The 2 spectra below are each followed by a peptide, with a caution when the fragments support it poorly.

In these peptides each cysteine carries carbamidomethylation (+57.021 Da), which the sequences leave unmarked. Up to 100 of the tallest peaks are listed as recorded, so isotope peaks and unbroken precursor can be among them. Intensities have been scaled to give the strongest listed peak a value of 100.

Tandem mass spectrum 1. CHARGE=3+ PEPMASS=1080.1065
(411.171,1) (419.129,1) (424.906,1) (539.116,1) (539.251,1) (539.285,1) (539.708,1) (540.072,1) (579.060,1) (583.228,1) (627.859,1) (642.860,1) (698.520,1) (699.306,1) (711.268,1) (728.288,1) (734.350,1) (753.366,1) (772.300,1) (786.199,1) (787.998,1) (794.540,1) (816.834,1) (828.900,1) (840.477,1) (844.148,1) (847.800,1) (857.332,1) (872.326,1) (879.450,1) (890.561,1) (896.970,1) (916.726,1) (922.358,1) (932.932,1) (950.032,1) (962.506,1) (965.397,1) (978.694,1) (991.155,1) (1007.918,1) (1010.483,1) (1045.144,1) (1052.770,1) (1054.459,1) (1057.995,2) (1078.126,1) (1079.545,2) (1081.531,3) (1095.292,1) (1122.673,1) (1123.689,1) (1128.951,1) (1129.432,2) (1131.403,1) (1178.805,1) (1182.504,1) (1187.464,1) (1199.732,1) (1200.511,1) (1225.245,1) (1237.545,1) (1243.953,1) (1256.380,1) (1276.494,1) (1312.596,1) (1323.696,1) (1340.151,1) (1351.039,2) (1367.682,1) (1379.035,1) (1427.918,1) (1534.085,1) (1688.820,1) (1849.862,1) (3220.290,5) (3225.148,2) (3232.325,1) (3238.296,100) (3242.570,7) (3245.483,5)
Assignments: 753.366 y5, 1054.459 y8 +ADD, 1182.504 y9 +Q, 699.306 y11^2 +SQ, 728.288 b6, 1276.494 b11, 847.800 b14^2 +CEE, 1379.035 b23^2, 965.397 y7-H2O, 3238.296 p
Call: STCHNQNSM[+15.9949]SICEEFSQQADDK[+86.0368]GCFR
Assignment confidence: 35%
Alternative assignments: something unlisted (prob. 65%)
Observed mass: 3237.298 Da

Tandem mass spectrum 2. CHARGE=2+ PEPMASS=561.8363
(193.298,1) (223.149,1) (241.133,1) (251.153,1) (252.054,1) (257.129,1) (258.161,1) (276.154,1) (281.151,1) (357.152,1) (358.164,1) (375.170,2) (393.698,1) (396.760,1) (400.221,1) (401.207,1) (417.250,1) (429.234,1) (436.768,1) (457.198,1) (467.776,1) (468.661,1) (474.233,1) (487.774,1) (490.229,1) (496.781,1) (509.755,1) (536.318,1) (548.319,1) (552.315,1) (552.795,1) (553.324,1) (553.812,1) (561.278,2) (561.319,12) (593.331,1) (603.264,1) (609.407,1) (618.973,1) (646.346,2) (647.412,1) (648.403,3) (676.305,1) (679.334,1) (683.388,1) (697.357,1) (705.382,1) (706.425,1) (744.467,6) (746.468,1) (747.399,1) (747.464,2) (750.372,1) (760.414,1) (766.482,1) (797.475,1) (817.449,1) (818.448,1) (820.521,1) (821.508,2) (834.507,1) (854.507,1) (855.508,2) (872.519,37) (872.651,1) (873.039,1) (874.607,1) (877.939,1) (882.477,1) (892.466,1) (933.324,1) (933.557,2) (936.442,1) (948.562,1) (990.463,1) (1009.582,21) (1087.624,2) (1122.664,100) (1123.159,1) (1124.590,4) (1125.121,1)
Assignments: 417.250 y3 +LER, 744.467 y5 +K[+86.0368]L, 872.519 y6 +Q, 436.768 y6^2, 1009.582 y7 +H, 251.153 b2 +LH, 593.331 b4 +QK[+86.0368], 706.425 b5 +L, 948.562 b7 +LE, 400.221 y3-NH3, 854.507 y6-H2O, 855.508 y6-NH3, 496.781 y7-NH3^2, 553.324 p-NH3^2, 1122.664 p
Call: LHQK[+86.0368]LLER
Assignment confidence: 90%
Elemental formula: C50H87N15O14
Theoretical neutral mass: 1121.6557 Da
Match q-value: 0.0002
Observed mass: 1121.658 Da

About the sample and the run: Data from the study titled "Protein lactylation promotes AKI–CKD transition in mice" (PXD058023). The origin of the sample is Mus musculus. Digestion: trypsin. The mass spectrometer was timsTOF Pro. The peak lists were processed by MaxQuant, which moves fragments of known charge to their 1+ m/z.